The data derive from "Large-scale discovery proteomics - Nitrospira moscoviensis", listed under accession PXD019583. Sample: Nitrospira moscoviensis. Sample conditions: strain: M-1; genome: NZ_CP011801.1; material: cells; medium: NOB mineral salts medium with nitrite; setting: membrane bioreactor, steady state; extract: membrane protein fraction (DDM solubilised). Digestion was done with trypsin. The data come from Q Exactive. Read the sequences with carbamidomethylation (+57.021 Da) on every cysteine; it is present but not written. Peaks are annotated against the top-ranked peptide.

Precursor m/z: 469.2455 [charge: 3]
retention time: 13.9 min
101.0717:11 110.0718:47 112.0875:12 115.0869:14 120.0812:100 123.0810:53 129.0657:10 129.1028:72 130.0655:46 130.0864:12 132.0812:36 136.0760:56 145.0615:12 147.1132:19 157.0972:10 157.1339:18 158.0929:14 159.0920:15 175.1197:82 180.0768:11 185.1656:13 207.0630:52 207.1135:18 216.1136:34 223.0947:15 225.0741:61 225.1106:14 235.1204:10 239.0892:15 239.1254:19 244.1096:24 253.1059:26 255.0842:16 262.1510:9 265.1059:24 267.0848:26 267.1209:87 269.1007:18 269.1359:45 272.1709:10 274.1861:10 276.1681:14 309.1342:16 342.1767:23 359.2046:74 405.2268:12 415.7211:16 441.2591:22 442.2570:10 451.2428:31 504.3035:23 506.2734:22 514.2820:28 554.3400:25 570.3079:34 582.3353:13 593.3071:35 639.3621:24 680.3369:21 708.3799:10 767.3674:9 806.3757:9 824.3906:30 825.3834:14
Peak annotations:
175.12,y1
262.15,y2
359.20,y3
506.27,y4
593.31,y5
680.34,y6
767.37,y7
824.39,y8
582.34,b6
639.36,b7
158.09,y1-NH3
342.18,y3-NH3
806.38,y8-H2O
451.24,b5-H2O
708.38,b8-H2O
554.34,a6
112.09,Imm-R-NH3
120.08,Imm-F
First choice: RAPGSIGSSSFPSR (99%)
Modified residues: none
Molecular formula: C59H96N20O20
Theoretical neutral mass: 1404.7110 Da
Cleavages seen: 8 of 13
Protein: Large ribosomal subunit protein uL3 (rplC, A0A0K2G9U3)
Protein positions: 138-151
Organism: Nitrospira moscoviensis